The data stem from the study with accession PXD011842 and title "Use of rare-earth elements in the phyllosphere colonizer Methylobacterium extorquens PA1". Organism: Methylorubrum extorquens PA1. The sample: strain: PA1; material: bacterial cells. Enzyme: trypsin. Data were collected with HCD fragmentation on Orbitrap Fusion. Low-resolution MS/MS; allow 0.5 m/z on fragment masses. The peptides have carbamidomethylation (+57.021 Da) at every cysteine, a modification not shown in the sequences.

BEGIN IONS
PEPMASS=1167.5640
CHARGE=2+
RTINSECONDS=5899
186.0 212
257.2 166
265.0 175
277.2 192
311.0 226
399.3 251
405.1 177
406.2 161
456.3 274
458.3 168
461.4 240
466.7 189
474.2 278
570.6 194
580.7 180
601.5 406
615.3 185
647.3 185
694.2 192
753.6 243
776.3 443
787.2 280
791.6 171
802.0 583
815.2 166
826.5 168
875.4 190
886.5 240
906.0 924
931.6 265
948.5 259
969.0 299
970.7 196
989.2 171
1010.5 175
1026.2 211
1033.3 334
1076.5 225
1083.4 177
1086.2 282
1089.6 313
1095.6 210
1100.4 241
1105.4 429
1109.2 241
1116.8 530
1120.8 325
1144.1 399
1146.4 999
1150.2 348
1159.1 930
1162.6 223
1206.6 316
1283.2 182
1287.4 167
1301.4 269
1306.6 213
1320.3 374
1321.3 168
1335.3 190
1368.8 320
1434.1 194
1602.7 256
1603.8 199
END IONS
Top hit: [+43.0058]-ILEGFEPHYESNVSSQLWR
Confidence: 0.85
Alternative assignments: none of these 0.15
Chemical formula: C105H152N28O33; Monoisotopic mass: 2333.1077 Da; Cleavages seen: 11 of 18; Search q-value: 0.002
Fragment annotation: 802.0 [y13^2], 776.3 [y6], 1033.3 [y17^2], 1368.8 [y11], 1089.6 [y18^2], 474.2 [y3], 456.3 [b4], 948.5 [b8-18], 1602.7 [y13], 399.3 [b3], 753.6 [y12^2], 1076.5 [y9], 1603.8 [y13 13C], 875.4 [y7]